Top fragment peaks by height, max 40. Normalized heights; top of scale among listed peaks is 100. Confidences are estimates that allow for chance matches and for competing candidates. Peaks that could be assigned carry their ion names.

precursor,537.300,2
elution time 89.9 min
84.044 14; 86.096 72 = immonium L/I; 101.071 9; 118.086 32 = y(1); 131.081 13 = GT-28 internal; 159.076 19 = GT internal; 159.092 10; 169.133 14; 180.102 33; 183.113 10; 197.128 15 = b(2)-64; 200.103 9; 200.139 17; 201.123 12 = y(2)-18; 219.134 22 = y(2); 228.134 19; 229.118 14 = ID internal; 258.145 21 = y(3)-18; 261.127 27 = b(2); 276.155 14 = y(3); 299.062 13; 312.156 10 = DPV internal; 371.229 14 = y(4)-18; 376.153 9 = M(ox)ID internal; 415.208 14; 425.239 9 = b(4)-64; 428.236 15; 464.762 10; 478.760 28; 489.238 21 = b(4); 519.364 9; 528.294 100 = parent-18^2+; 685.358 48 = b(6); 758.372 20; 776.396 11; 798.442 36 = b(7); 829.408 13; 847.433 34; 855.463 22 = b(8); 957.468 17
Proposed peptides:
1. IM(ox)IDPVLGTV [confident]
Formula: C48H84N10O15S

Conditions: Origin (species): Homo sapiens. Sample conditions: run type: fraction series; strain: SK-N-MC expressing HLA-A*02:01; material: cells; health: Ewing sarcoma; treatment: interferon gamma; dose: 100 IU/mL; time: 24 h; extract: HLA class I peptides (bb7.2 immunoprecipitation); fraction: 9. The peptides were analyzed without enzymatic digestion. Tandem mass spectra were obtained on Orbitrap Fusion by means of HCD fragmentation.